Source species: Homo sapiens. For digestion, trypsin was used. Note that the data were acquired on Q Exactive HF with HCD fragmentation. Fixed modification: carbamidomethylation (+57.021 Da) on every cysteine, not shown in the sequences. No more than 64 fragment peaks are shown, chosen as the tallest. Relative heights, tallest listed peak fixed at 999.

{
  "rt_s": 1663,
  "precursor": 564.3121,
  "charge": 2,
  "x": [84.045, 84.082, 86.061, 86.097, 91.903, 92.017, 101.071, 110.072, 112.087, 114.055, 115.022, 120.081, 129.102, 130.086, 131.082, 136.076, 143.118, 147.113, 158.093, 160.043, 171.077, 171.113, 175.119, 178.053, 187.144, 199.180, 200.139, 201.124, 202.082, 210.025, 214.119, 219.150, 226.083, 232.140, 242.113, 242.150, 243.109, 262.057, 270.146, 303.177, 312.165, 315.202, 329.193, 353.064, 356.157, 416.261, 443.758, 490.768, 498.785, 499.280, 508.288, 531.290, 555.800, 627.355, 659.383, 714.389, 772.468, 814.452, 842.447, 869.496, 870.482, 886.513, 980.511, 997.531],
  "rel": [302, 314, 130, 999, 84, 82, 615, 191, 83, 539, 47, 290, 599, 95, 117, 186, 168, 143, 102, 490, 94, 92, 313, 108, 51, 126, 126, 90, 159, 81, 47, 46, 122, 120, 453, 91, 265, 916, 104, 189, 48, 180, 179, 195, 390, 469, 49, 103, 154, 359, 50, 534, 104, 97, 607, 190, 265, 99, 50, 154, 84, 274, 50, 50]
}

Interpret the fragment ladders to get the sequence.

The precursor sits at m/z 564.3121 with charge 2+, so the neutral mass is 1126.610 Da.

From the C-terminus, the y series, with water plus one proton (19.018) as its origin:
y1 175.119: +156.101 = R
y2 232.140: +57.021 = G
y3 303.177: +71.037 = A
y4 416.261: +113.084 = L/I
y5 531.290: +115.029 = D
y6 659.383: +128.093 = K
y7 772.468: +113.085 = L/I
y8 886.513: +114.045 = N
Subtract the last y ion from the whole peptide (MH+): 241.10 = a gap, not read here

Reading the b ions from the N-terminus, with a proton (1.007) as the start:
b1 114.055: +113.048 = A with the terminal +42.01
b2 242.113: +128.058 = Q
b3 356.157: +114.044 = N

The matching sequence is (ac)-AQNLKDLAGR, which has a calculated mass of 1126.609 Da. Caveat: nothing in these steps tells L from I.

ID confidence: confident
Annotated peaks: imm. Q-17 = 84.05; imm. K-17 = 84.08; a1 = 86.06; imm. L/I = 86.10; imm. Q = 101.07; imm. R-17 = 112.09; b1 = 114.06; y1-17 = 158.09; y1 = 175.12; a2 = 214.12; y2 = 232.14; b2 = 242.11; int. LAG = 242.15; int. QN = 243.11; y3 = 303.18; b3 = 356.16; y4 = 416.26; y8^2 = 443.76; y9-18^2 = 498.79; y9-17^2 = 499.28; y5 = 531.29; prec-17^2 = 555.80; y6 = 659.38; y7 = 772.47; y8 = 886.51